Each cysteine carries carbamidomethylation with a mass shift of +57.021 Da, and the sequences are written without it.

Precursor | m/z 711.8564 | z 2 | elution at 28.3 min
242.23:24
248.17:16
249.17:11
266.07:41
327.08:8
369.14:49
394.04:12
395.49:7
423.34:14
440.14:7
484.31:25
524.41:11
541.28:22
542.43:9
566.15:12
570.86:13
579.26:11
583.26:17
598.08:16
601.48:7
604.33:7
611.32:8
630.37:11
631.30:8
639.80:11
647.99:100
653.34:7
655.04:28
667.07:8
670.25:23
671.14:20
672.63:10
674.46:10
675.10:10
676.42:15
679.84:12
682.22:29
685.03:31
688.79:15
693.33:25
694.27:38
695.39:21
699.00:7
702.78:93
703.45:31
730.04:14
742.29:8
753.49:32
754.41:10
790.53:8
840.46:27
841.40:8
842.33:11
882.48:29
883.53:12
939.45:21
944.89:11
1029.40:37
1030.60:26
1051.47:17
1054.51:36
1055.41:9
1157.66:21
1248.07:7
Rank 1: AGHQFEAVVDGHR, almost certain, 99%
Mods: none | Elemental formula: C61H91N21O19 | Calculated monoisotopic mass: 1421.6800 Da | Mass error: +12.8 ppm | Bonds covered: 10 of 12 | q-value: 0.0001
Peak labels: 248.17: b(3)-H2O, 266.07: b(3), 369.14: y(3), 394.04: b(4), 484.31: y(4), 524.41: b(5)-NH3, 541.28: b(5), 542.43: b(5) isotope, 579.26: y(10)++, 583.26: y(5), 647.99: y(11)++, 653.34: b(6)-NH3, 670.25: b(6), 676.42: y(12)++, 682.22: y(6), 702.78: precursor-H2O++, 753.49: y(7), 754.41: y(7) isotope, 840.46: b(8), 841.40: b(8) isotope, 882.48: y(8), 883.53: y(8) isotope, 939.45: b(9), 1029.40: y(9), 1054.51: b(10), 1055.41: b(10) isotope, 1157.66: y(10)

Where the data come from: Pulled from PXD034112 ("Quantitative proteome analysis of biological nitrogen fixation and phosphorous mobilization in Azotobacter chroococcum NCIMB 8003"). Sample details: organism: Azotobacter chroococcum; strain: NCIMB 8003; material: cells. enzyme=trypsin. Instrument and fragmentation method: Orbitrap Fusion, CID. Low-resolution MS/MS; allow 0.5 m/z on fragment masses.